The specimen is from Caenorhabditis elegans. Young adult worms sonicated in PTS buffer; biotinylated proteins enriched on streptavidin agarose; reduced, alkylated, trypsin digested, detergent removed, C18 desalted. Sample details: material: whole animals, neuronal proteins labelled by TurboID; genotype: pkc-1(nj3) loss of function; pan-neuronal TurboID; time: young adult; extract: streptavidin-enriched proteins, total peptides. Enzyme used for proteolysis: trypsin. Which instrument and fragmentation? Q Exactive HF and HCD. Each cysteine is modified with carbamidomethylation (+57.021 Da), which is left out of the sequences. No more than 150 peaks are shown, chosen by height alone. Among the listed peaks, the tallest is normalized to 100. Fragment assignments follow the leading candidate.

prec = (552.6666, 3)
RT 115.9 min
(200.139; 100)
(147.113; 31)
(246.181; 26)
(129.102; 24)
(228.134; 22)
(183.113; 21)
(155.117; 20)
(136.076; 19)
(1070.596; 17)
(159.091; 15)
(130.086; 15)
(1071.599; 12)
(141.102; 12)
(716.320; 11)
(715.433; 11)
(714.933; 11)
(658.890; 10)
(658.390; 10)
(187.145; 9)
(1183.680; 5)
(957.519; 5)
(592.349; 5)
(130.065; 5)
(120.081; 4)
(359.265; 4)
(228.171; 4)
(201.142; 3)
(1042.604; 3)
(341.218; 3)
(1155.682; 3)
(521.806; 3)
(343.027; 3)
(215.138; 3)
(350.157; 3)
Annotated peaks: y1 +K (147.11) | y2 +V (246.18) | y3 +I (359.27) | y12^2 (658.39) | y13^2 +L (714.93) | b2 +NI (228.13) | b3 +L (341.22) | y1-18 (129.10) | y1-17 (130.09) | y2-18 (228.17) | a2 (200.14) | imm. F (120.08) | a2 isotope (201.14) | y12^2 isotope (658.89) | y13^2 isotope (715.43)
Proposed sequence: NILGGTVFREPIIVK [90%]
Modifications: none
Precursor error: +0.6 ppm
Protein match: Isocitrate dehydrogenase [NADP] (idh-1, H9G2T4)
Protein positions: 125-139
Neutral mass: 1654.978 Da